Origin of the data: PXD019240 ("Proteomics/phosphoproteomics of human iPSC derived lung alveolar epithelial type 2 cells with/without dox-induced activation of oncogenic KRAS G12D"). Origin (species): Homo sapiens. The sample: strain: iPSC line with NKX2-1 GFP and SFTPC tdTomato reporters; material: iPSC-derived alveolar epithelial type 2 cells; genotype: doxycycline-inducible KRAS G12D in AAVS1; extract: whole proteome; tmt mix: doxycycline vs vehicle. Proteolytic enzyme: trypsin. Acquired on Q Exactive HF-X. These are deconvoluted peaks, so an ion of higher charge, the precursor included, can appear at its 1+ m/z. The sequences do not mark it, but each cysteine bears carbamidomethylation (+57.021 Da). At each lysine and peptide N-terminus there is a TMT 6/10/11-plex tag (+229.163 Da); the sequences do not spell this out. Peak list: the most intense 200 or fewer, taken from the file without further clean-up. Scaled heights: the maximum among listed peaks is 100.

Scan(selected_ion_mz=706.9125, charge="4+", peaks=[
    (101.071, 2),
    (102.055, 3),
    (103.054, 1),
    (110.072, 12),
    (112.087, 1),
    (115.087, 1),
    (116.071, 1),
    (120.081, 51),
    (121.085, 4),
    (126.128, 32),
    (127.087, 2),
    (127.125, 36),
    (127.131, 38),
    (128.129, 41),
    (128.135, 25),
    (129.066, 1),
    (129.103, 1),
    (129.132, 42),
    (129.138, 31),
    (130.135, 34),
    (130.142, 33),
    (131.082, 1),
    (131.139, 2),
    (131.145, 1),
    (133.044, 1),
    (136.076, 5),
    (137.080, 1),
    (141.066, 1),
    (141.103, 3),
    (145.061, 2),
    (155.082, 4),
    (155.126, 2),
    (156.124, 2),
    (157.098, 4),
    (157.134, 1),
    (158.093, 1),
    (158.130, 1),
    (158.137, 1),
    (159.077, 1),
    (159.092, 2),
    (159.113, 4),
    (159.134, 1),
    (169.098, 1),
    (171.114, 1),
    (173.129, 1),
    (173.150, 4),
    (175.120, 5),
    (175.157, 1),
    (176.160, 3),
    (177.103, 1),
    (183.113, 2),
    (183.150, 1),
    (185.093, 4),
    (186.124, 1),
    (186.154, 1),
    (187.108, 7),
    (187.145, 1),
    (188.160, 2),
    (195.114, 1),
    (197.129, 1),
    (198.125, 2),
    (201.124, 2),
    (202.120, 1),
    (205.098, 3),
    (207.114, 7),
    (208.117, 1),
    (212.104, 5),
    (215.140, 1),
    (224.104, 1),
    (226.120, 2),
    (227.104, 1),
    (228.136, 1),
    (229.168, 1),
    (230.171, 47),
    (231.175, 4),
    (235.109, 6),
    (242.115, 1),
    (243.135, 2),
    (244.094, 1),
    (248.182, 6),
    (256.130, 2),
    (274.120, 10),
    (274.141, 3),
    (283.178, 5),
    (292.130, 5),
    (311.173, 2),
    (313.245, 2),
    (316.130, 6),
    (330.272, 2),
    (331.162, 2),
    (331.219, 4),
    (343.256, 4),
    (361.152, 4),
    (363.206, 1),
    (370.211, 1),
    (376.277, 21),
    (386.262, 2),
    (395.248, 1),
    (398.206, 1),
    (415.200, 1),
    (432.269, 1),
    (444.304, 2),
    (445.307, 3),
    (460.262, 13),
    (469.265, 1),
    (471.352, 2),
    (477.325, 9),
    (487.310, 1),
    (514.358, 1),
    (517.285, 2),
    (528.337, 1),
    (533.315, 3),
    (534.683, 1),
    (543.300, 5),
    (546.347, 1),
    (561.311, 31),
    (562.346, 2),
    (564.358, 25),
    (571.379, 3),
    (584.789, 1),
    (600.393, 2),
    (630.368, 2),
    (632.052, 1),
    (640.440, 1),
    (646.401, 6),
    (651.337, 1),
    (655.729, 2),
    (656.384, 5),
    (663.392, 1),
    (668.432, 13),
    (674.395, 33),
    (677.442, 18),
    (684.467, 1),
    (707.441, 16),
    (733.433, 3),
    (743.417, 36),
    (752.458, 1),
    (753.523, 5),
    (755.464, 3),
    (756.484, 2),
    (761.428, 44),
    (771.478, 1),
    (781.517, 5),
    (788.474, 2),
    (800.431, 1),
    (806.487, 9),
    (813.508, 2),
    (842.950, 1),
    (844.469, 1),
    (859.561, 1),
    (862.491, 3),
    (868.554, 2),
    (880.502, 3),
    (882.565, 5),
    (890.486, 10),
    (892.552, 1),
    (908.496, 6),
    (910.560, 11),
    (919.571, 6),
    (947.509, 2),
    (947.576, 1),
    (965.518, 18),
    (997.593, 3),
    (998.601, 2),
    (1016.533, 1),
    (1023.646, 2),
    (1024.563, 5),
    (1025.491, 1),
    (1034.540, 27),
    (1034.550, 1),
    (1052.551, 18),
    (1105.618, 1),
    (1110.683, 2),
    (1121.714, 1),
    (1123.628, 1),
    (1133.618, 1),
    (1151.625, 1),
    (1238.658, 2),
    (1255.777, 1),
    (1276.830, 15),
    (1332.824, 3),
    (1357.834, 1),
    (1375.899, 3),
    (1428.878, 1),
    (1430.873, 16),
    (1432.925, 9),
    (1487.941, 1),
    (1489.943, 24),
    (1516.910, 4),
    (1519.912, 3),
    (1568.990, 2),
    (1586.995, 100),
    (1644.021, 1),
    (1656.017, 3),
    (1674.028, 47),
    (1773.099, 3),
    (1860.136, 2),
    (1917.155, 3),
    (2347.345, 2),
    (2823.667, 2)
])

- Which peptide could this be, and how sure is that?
  TETISFGSVSPGGVKLEISTK (near certain, 99%)

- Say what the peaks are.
  - immonium E, 102.06
- immonium F, 120.08
- immonium F 13C, 121.09
- tag reporter, 126.13
- int(PG-CO), 127.09
- tag reporter, 127.13
- tag reporter, 127.13
- tag reporter, 128.13
- tag reporter, 128.14
- int(GV-CO), 129.10
- tag reporter, 129.13
- tag reporter, 129.14
- tag reporter, 130.14
- tag reporter, 130.14
- tag reporter, 131.14
- tag reporter, 131.15
- int(GS), 145.06
- int(PG), 155.08
- int(GV), 157.10
- int(SV-CO), 159.11
- int(SV-H2O), 169.10
- int(IS-CO), 173.13
- int(FG-CO), 177.10
- int(IS-H2O), 183.11
- int(SP), 185.09
- int(SV), 187.11
- int(TI-CO), 187.15
- int(TI-H2O), 197.13
- int(IS), 201.12
- int(FG), 205.10
- int(SF-CO), 207.11
- int(SF-CO) 13C, 208.12
- int(PGG), 212.10
- int(TI), 215.14
- int(SPG-H2O), 224.10
- tag ion, 230.17
- tag ion 13C, 231.18
- int(SF), 235.11
- int(SPG), 242.12
- int(LE), 243.14
- int(SVS-H2O), 256.13
- int(SFG-H2O), 274.12
- int(SVS), 274.14
- int(SFG), 292.13
- int(PGGV), 311.17
- int(GSVS), 331.16
- b1, 331.22
- y1, 376.28
- a2, 432.27
- b2, 460.26
- int(KL), 471.35
- y2, 477.33
- int(GVK), 514.36
- a3, 533.32
- b3-H2O, 543.30
- y3-H2O, 546.35
- b3, 561.31
- y3, 564.36
- int(GGVK), 571.38
- int(KLE), 600.39
- a4, 646.40
- b4-H2O, 656.38
- int(PGGVK), 668.43
- b4, 674.40
- y4, 677.44
- a5, 733.43
- b5-H2O, 743.42
- b5, 761.43
- int(PGGVKL), 781.52
- y5-H2O, 788.47
- y5, 806.49
- a6, 880.50
- b6-H2O, 890.49
- b6, 908.50
- y6, 919.57
- b7-H2O, 947.51
- b7, 965.52
- a8, 1024.56
- b8-H2O, 1034.54
- b8, 1052.55
- a9, 1123.63
- b9-H2O, 1133.62
- b9, 1151.63
- b10, 1238.66
- y7, 1276.83
- y8, 1375.90
- y9, 1432.93
- y10, 1489.94
- y11-H2O, 1568.99
- y11, 1587.00
- y12-H2O, 1656.02
- y12, 1674.03
- y13, 1773.10
- y14, 1860.14
- y15, 1917.16

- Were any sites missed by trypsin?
  missed=1; after K15.